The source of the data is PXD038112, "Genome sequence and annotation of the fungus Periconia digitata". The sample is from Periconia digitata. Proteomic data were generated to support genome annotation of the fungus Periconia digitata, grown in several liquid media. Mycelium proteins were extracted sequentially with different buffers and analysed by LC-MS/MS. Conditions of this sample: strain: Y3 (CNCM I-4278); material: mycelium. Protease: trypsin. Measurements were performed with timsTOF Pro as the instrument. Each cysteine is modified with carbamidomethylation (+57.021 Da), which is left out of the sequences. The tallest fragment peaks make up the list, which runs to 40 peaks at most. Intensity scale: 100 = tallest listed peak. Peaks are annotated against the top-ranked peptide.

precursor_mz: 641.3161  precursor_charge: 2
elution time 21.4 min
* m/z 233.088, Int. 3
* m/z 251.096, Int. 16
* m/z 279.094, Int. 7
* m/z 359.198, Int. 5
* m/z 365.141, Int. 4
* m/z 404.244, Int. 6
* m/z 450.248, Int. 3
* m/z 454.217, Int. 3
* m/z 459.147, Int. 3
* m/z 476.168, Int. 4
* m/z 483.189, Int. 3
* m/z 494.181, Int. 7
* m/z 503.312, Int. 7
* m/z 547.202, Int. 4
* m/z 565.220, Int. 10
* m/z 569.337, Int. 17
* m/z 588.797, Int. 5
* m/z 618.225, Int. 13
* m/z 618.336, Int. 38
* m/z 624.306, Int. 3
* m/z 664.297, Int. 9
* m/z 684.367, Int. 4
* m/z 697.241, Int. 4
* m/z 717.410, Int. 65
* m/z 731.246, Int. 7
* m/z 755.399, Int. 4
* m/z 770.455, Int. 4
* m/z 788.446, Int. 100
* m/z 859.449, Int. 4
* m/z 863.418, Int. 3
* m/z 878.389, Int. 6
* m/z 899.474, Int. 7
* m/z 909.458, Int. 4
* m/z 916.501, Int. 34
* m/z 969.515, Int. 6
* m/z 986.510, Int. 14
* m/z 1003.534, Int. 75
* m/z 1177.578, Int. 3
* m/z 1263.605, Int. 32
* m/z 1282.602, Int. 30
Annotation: {"251.096": "a2", "279.094": "b2", "404.244": "y4", "450.248": "y9-17^2+", "476.168": "b4-18", "494.181": "b4", "503.312": "y5", "547.202": "b5-18", "565.220": "b5", "618.336": "y6", "664.297": "b6", "717.410": "y7", "788.446": "y8", "878.389": "b8", "899.474": "y9-17", "916.501": "y9", "986.510": "y10-17", "1003.534": "y10"}
Rank 1: DYSQAVDVGTVK [confident, 99%]
Modified residues: none | Precursor mass error: -5.6 ppm | Share of listed intensity explained: 71% | Organism: Periconia digitata | Order not shown by the fragments: D1-Y2, G9-K12